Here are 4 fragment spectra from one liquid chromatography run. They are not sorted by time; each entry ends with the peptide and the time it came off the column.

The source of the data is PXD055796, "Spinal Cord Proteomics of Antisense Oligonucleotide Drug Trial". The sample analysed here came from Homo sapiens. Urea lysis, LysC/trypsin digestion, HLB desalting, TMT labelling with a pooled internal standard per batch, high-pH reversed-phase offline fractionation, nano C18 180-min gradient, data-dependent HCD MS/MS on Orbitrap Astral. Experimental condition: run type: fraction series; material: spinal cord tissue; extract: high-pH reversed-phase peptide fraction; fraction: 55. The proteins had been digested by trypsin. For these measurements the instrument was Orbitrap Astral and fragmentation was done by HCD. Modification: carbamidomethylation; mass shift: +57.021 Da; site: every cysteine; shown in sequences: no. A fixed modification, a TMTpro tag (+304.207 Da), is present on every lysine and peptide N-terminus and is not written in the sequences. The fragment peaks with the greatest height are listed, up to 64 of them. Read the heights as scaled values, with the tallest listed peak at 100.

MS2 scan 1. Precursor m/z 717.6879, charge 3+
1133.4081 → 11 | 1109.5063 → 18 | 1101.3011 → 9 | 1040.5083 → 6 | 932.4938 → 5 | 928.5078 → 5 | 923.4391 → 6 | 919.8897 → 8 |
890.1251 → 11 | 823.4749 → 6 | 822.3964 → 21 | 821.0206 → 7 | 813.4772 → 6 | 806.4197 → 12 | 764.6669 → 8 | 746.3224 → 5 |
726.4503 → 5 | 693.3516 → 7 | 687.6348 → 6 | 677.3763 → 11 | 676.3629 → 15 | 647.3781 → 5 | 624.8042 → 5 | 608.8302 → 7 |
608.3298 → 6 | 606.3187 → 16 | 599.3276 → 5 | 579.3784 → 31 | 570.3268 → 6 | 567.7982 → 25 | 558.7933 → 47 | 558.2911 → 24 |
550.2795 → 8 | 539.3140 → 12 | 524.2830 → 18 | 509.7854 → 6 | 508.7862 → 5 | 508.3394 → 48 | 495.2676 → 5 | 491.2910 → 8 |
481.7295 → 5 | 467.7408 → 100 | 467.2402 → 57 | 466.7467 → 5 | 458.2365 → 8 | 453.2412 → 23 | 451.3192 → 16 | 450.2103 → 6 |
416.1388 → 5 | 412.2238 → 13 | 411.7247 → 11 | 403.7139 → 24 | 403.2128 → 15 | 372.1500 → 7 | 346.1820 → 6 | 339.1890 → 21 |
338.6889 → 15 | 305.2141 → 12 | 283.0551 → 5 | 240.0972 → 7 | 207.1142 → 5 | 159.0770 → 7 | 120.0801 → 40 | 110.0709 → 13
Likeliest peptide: WDSETGENDSFAGK 99%
Peak labels: [(120.0801, "immonium F"), (305.2141, "tag ion"), (416.1388, "int. GEND"), (451.3192, "y1"), (491.2910, "b1"), (508.3394, "y2"), (579.3784, "y3"), (606.3187, "b2"), (693.3516, "b3"), (726.4503, "y4"), (813.4772, "y5"), (822.3964, "b4"), (923.4391, "b5"), (928.5078, "y6"), (1109.5063, "b7")]
RT: 6.2 min

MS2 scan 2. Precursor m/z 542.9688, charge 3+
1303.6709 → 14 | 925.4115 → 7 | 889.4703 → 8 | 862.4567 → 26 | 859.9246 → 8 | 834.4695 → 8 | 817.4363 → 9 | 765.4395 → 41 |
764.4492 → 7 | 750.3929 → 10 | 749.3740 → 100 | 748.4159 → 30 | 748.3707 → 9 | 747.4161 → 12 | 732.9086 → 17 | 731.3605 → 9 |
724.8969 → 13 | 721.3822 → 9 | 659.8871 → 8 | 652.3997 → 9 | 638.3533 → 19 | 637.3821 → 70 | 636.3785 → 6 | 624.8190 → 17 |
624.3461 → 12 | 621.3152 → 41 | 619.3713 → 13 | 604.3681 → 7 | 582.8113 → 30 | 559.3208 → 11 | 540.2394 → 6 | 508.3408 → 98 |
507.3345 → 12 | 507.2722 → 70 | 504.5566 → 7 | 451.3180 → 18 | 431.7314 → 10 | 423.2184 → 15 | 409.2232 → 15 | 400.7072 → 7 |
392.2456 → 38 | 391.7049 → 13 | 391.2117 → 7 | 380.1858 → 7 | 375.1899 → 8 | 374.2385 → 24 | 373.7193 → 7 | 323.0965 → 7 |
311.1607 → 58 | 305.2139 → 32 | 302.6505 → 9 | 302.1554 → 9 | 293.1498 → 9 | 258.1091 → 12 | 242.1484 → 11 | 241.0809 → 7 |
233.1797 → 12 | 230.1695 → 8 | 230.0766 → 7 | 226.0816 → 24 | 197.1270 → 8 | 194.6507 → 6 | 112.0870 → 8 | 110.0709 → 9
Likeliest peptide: SDNQLQEGK 99%
Peak labels: [(230.0766, "int. DN"), (242.1484, "int. QL"), (258.1091, "int. QE"), (305.2139, "tag ion"), (392.2456, "b1"), (451.3180, "y1"), (507.2722, "b2"), (508.3408, "y2"), (619.3713, "y3-H2O"), (621.3152, "b3"), (637.3821, "y3"), (721.3822, "a4"), (731.3605, "b4-H2O"), (748.4159, "y4-NH3"), (749.3740, "b4"), (765.4395, "y4"), (862.4567, "b5")]
RT: 2.0 min

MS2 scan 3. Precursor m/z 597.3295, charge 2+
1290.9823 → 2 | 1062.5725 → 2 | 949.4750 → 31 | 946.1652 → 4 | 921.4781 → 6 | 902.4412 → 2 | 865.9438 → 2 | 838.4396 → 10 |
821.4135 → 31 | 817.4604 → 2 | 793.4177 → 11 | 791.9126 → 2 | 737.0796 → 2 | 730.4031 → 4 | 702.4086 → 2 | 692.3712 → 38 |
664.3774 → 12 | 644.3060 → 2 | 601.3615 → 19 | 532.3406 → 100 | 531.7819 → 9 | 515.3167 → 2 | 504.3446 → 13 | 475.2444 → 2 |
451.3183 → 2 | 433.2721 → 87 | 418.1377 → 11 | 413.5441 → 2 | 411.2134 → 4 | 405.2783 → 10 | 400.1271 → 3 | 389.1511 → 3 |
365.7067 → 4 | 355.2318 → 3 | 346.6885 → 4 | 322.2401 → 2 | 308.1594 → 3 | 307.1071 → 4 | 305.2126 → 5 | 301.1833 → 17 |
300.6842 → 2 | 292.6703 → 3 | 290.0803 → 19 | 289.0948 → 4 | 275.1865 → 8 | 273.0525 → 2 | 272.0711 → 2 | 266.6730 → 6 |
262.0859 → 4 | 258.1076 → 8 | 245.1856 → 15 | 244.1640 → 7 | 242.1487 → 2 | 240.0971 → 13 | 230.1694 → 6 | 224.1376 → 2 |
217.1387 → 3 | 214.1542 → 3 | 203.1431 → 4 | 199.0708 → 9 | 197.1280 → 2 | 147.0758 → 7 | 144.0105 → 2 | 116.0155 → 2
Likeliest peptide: QVCEQLI 99%
Peak labels: [(214.1542, "int. QL-CO"), (240.0971, "int. EQ-H2O"), (242.1487, "int. QL"), (245.1856, "y2"), (258.1076, "int. EQ"), (262.0859, "int. CE-CO"), (272.0711, "int. CE-H2O"), (290.0803, "int. CE"), (305.2126, "tag ion"), (355.2318, "y3-H2O"), (389.1511, "int. VCE"), (400.1271, "int. CEQ-H2O"), (405.2783, "a1"), (418.1377, "int. CEQ"), (433.2721, "b1"), (504.3446, "a2"), (515.3167, "b2-NH3"), (532.3406, "b2"), (644.3060, "y5-H2O"), (664.3774, "a3"), (692.3712, "b3"), (793.4177, "a4"), (821.4135, "b4"), (921.4781, "a5"), (949.4750, "b5")]
RT: 7.2 min

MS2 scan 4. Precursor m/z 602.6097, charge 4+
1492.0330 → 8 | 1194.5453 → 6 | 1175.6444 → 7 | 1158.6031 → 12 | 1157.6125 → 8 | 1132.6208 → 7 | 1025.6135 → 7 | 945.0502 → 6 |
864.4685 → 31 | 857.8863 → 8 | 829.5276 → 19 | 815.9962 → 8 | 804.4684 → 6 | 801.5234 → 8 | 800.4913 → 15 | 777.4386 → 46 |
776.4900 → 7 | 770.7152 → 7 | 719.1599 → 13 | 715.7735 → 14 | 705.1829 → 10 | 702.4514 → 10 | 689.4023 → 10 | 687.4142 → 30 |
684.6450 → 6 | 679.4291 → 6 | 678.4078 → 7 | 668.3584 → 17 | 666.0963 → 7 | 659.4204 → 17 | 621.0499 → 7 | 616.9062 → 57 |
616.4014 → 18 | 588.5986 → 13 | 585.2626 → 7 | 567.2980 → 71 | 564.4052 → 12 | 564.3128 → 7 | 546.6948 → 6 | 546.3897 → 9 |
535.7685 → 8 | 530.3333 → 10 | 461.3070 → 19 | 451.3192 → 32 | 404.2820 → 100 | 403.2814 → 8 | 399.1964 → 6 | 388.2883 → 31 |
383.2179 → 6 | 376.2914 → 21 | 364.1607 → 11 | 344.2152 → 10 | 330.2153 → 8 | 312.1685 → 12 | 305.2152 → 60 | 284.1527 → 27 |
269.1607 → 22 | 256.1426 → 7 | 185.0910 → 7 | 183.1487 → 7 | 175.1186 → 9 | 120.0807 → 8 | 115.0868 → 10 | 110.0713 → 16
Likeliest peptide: VPWLKPGR(+0.98)SPLPSHAR 90%
Peak labels: [(110.0713, "immonium H"), (175.1186, "y1"), (185.0910, "int. SP"), (284.1527, "y5++"), (305.2152, "tag ion"), (312.1685, "int. PGR(+0.98)"), (376.2914, "a1"), (383.2179, "y3"), (399.1964, "int. PGR(+0.98)S"), (404.2820, "b1"), (546.3897, "int. LK"), (567.2980, "y5"), (616.9062, "b5++"), (659.4204, "a3"), (687.4142, "b3"), (777.4386, "y7"), (800.4913, "b4"), (804.4684, "y12++"), (815.9962, "b9++"), (829.5276, "int. PWLK"), (864.4685, "y8"), (945.0502, "y14-H2O++"), (1157.6125, "y11-H2O"), (1158.6031, "y11-NH3")]
RT: 7.1 min